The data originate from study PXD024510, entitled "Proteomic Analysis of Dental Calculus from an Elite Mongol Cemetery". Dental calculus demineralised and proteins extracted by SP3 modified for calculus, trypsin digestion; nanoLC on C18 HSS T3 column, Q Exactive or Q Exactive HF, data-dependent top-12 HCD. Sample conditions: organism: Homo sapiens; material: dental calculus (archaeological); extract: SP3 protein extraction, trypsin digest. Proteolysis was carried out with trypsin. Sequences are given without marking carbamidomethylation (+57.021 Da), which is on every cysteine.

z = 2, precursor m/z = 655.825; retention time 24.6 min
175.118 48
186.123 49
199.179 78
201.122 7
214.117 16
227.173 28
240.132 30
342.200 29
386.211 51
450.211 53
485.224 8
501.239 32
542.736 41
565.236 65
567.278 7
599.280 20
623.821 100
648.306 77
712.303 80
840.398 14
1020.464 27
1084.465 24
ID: ILN[Deamidated]EKFDGAM[Oxidation]R (very high)
Modified residues: deamidation on N3 and oxidation on M10
Molecular formula: C56H91N15O19S
Matched intensity: 89%
Bond coverage: 8 of 10
Neutral mass: 1309.635 Da
Peak identities:
mz,ion
175.12,y1
199.18,a2
227.17,b2
342.20,b3
386.21,y4-64
450.21,y4
485.22,y8(2+)
501.24,y5-64
542.74,y9(2+)
565.24,y5
567.28,y10-64(2+)
599.28,y10(2+)
623.82,precursor-64(2+)
648.31,y6-64
712.30,y6
840.40,y7
1020.46,y9-64
1084.47,y9